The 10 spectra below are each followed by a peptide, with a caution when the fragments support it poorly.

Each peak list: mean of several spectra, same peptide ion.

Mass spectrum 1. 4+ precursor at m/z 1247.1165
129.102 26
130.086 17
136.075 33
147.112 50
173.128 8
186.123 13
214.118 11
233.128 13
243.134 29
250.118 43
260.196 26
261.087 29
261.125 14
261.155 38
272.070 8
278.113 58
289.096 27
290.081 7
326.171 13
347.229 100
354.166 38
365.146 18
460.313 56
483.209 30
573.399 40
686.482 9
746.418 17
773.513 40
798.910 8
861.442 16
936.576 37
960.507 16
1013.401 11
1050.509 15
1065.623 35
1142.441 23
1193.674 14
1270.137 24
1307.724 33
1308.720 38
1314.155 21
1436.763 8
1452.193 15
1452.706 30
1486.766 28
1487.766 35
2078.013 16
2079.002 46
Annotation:
m/z 129.102: y1-18
m/z 130.086: y1-17
m/z 136.075: immonium Y
m/z 147.112: y1
m/z 260.196: y2
m/z 347.229: y3
m/z 460.313: y4
m/z 573.399: y5
m/z 686.482: y6
m/z 773.513: y7
m/z 936.576: y8
m/z 1065.623: y9
m/z 1193.674: y10
m/z 1307.724: y11
m/z 1308.720: y11 iso1
m/z 2078.013: y17-17
Peptide: RYC(+57.02)GQLQM(+15.99)IQEQISNLEAQITDVRQEIEC(+57.02)QNQEYSLLLSIK
Reliability: 90%
Backbone bonds with an ion: 11 of 40
Taxon: Homo sapiens

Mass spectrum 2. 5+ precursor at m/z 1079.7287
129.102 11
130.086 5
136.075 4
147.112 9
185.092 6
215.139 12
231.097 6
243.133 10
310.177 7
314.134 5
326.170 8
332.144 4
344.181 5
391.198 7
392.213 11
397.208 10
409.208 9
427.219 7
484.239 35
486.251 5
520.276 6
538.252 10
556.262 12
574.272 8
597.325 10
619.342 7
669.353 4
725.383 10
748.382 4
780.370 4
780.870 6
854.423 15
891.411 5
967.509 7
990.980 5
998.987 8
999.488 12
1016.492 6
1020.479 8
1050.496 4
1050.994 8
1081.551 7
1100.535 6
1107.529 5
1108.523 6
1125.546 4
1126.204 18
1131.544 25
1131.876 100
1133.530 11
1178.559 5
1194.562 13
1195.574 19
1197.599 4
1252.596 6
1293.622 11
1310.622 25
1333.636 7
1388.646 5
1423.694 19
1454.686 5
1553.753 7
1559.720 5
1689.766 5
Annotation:
m/z 129.102: y1-18
m/z 130.086: y1-17
m/z 136.075: immonium Y
m/z 147.112: y1
m/z 310.177: y6^2
m/z 392.213: y4
m/z 486.251: internal-KDIE
m/z 520.276: y5
m/z 619.342: y6
m/z 748.382: y7
m/z 780.370: y15^2
m/z 780.870: y15^2 iso1
m/z 1020.479: y10
m/z 1107.529: y11
m/z 1108.523: y11 iso1
m/z 1131.544: y30^3
m/z 1178.559: y22-17^2
m/z 1194.562: y12
m/z 1195.574: y12 iso1
m/z 1293.622: y13
m/z 1388.646: y25-17^2
m/z 1553.753: b25-17^2
m/z 1559.720: y15
Peptide: LNDMRQEYEQLIAKNRKDIENQYETQITQIEHEVSSSGQEVQSSAK
Reliability: 90%
Backbone bonds with an ion: 11 of 45
Taxon: Homo sapiens

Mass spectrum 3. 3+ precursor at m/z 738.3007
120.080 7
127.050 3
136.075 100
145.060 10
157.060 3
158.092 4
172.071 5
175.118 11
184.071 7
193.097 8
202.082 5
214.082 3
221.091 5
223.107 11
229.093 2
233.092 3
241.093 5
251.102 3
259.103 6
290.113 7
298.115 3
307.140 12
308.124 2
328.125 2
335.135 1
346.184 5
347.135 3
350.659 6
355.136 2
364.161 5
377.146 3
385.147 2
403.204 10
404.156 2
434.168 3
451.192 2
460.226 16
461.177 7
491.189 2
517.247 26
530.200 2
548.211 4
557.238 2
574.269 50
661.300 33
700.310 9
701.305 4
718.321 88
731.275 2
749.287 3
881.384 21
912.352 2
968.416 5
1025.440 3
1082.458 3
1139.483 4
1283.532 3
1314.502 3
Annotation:
m/z 127.050: internal-GS-18
m/z 136.075: immonium Y
m/z 145.060: internal-GS
m/z 158.092: y1-17
m/z 172.071: b3
m/z 175.118: y1
m/z 184.071: internal-GSG-18
m/z 193.097: internal-GY-28
m/z 202.082: internal-GSG
m/z 221.091: internal-GY
m/z 223.107: internal-SY-28
m/z 229.093: internal-GGGG
m/z 233.092: internal-SY-18
m/z 251.102: internal-SY
m/z 259.103: internal-GSGG
m/z 290.113: internal-YGS-18
m/z 307.140: a4
m/z 308.124: internal-YGS
m/z 335.135: b4
m/z 346.184: y4
m/z 350.659: y10-18^2
m/z 403.204: y5
m/z 460.226: y6
m/z 461.177: b6-18
m/z 517.247: y7
m/z 557.238: y8-17
m/z 574.269: y8
m/z 661.300: y9
m/z 700.310: y10-18
m/z 701.305: y10-18 iso1
m/z 718.321: y10
m/z 749.287: b10-18
m/z 881.384: y11
m/z 912.352: b11-18
m/z 968.416: y12
m/z 1025.440: y13
m/z 1082.458: y14
m/z 1139.483: y15
m/z 1283.532: y17
m/z 1314.502: b17-18
Peptide: GGGYGSGGSSYGSGGGSYGSGGGGGGGR
Reliability: 99%
Backbone bonds with an ion: 16 of 27
Taxon: Homo sapiens

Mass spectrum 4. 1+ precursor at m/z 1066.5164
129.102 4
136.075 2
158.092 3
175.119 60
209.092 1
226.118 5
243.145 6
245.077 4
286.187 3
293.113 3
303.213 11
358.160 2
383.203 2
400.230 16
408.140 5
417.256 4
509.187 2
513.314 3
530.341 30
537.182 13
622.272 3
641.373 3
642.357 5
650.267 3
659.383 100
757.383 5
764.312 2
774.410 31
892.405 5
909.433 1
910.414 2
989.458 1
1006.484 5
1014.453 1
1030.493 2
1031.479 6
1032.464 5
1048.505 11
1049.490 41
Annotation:
m/z 136.075: immonium Y
m/z 175.119: y1
m/z 243.145: internal-NK
m/z 245.077: internal-ED
m/z 293.113: b2
m/z 303.213: y2
m/z 358.160: internal-DEI
m/z 408.140: b3
m/z 417.256: y3
m/z 509.187: a4
m/z 513.314: y4-17
m/z 530.341: y4
m/z 537.182: b4
m/z 622.272: a5
m/z 641.373: y5-18
m/z 642.357: y5-17
m/z 650.267: b5
m/z 659.383: y5
m/z 757.383: y6-17
m/z 764.312: b6
m/z 774.410: y6
m/z 892.405: b7
m/z 1048.505: precursor-18
m/z 1049.490: precursor-17
Peptide: YEDEINKR
Reliability: 99%
Backbone bonds with an ion: 6 of 7

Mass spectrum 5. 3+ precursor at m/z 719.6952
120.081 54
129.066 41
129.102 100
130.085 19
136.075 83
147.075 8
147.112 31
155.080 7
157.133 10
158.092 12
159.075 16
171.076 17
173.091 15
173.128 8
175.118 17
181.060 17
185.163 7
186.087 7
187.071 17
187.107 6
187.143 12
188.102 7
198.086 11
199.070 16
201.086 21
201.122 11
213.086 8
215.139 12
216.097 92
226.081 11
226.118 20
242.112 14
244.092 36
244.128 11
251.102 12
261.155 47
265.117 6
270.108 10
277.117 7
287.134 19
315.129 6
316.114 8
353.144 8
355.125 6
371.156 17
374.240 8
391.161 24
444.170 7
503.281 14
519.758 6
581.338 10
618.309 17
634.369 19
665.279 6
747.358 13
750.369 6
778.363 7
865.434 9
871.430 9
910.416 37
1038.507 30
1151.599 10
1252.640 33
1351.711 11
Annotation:
m/z 129.102: y1-18
m/z 130.085: y1-17
m/z 136.075: immonium Y
m/z 147.112: y1
m/z 216.097: a2
m/z 226.081: b2-18
m/z 244.092: b2
m/z 244.128: y2-17
m/z 261.155: y2
m/z 374.240: y3
m/z 503.281: y4
m/z 519.758: y8^2
m/z 618.309: y5
m/z 747.358: y6
m/z 910.416: y7
m/z 1038.507: y8
Peptide: QDLVEDYKKKYEDEINK
Reliability: 99%
Backbone bonds with an ion: 9 of 16
Taxon: Homo sapiens

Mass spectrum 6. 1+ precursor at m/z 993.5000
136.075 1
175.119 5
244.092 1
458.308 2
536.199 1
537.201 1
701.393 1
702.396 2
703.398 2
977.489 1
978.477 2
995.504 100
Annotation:
m/z 136.075: immonium Y
m/z 175.119: y1
m/z 458.308: y4
m/z 536.199: b4
m/z 701.393: y6
Peptide: YENEVALR
Reliability: 90%
Backbone bonds with an ion: 3 of 7
Taxon: Homo sapiens

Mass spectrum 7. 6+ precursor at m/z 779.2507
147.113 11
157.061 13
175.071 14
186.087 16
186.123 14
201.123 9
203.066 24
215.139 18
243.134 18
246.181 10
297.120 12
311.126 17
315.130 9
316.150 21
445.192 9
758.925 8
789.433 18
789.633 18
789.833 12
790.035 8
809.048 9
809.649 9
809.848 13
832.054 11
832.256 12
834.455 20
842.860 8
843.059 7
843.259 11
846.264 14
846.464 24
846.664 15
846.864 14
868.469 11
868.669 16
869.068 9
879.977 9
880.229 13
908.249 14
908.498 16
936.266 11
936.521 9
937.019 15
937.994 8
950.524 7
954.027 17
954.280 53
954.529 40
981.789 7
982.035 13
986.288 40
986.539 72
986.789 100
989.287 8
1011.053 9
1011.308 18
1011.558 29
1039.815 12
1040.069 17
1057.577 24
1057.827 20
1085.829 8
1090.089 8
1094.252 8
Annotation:
m/z 147.113: y1
m/z 175.071: a2
m/z 203.066: b2
m/z 246.181: y2
m/z 316.150: b3
m/z 445.192: b4
m/z 834.455: y8
m/z 954.027: y17-17^2
Peptide: SDLEANVEALIQEIDFLRRLYEEEIRILQSHISDTSVVVK
Reliability: 60%

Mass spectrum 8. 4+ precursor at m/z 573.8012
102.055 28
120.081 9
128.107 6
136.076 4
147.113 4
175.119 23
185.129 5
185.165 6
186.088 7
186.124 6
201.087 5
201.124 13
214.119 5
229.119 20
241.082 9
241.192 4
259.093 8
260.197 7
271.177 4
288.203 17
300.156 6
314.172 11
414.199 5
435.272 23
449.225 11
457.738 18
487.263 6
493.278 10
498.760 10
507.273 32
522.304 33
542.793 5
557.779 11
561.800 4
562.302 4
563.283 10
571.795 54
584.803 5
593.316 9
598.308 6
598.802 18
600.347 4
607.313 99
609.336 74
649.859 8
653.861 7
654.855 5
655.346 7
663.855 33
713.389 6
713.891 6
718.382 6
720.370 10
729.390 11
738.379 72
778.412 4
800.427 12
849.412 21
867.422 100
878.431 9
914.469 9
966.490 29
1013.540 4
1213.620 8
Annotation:
m/z 102.055: immonium E
m/z 120.081: immonium F
m/z 175.119: y1
m/z 185.129: internal-AL
m/z 186.088: internal-AN
m/z 186.124: internal-NV-28
m/z 201.087: internal-EA
m/z 201.124: internal-DL-28
m/z 214.119: internal-NV
m/z 229.119: internal-DL
m/z 241.082: internal-EE-18
m/z 259.093: internal-EE
m/z 271.177: y2-17
m/z 288.203: y2
m/z 300.156: internal-VEA
m/z 314.172: internal-LEA
m/z 414.199: internal-EANV
m/z 435.272: y3
m/z 449.225: b8-17^2
m/z 457.738: b8^2
m/z 487.263: b4
m/z 498.760: b9-17^2
m/z 507.273: b9^2
m/z 522.304: y4
m/z 563.283: b10-17^2
m/z 571.795: b10^2
m/z 598.308: b11-18^2
m/z 598.802: b11-17^2
m/z 600.347: b5
m/z 607.313: b11^2
m/z 609.336: y5
m/z 654.855: b12-18^2
m/z 655.346: b12-17^2
m/z 663.855: b12^2
m/z 713.389: b13^2
m/z 713.891: b13^2 iso1
m/z 720.370: y6-18
m/z 729.390: b6
m/z 738.379: y6
m/z 800.427: b7
m/z 849.412: y7-18
m/z 867.422: y7
m/z 914.469: b8
m/z 966.490: y8
m/z 1013.540: b9
m/z 1213.620: b11
Peptide: RKSDLEANVEALVEESSFLR
Reliability: 99%
Backbone bonds with an ion: 16 of 19
Taxon: Homo sapiens

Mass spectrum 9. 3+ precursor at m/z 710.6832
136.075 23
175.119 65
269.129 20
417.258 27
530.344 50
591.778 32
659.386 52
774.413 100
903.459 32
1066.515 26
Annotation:
m/z 136.075: immonium Y
m/z 175.119: y1
m/z 417.258: y3
m/z 530.344: y4
m/z 659.386: y5
m/z 774.413: y6
m/z 903.459: y7
m/z 1066.515: y8
Peptide: DVVEDYKSKYEDEINKR
Reliability: 90%
Backbone bonds with an ion: 7 of 16
Taxon: Homo sapiens

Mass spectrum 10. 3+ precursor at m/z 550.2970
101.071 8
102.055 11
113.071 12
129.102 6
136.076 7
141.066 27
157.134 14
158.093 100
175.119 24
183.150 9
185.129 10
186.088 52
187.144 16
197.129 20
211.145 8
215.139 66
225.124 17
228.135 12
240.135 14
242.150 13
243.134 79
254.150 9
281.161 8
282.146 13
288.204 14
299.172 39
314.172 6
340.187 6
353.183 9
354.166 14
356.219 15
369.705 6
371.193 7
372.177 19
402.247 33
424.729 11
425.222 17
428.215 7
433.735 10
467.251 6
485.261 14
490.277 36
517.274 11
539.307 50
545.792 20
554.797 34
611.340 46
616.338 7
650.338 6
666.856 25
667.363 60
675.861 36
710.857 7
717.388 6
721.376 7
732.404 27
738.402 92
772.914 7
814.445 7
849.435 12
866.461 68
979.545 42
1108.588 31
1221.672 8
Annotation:
m/z 101.071: immonium Q
m/z 102.055: immonium E
m/z 157.134: internal-AL-28
m/z 158.093: a2
m/z 175.119: y1
m/z 185.129: internal-AL
m/z 186.088: b2
m/z 215.139: internal-LE-28
m/z 225.124: internal-LE-18
m/z 228.135: internal-NL
m/z 242.150: internal-LQ
m/z 243.134: internal-LE
m/z 281.161: b3-18
m/z 282.146: b3-17
m/z 288.204: y2
m/z 299.172: b3
m/z 314.172: internal-ALE
m/z 353.183: internal-ELQ-18
m/z 354.166: internal-EIE-18
m/z 356.219: internal-LEI
m/z 369.705: y6^2
m/z 371.193: internal-ELQ
m/z 372.177: internal-EIE
m/z 402.247: y3
m/z 425.222: y7-17^2
m/z 428.215: b4
m/z 433.735: y7^2
m/z 485.261: internal-LEIE
m/z 490.277: y8^2
m/z 539.307: y4
m/z 545.792: y9-18^2
m/z 554.797: y9^2
m/z 611.340: y10^2
m/z 650.338: y5-17
m/z 666.856: y11-18^2
m/z 667.363: y5
m/z 675.861: y11^2
m/z 721.376: y6-17
m/z 732.404: y12^2
m/z 738.402: y6
m/z 849.435: y7-17
m/z 866.461: y7
m/z 979.545: y8
m/z 1108.588: y9
m/z 1221.672: y10
Peptide: NALEIELQAQHNLR
Reliability: 99%
Backbone bonds with an ion: 12 of 13

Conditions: Organism(s): Homo sapiens. MS2 fragmentation method: HCD.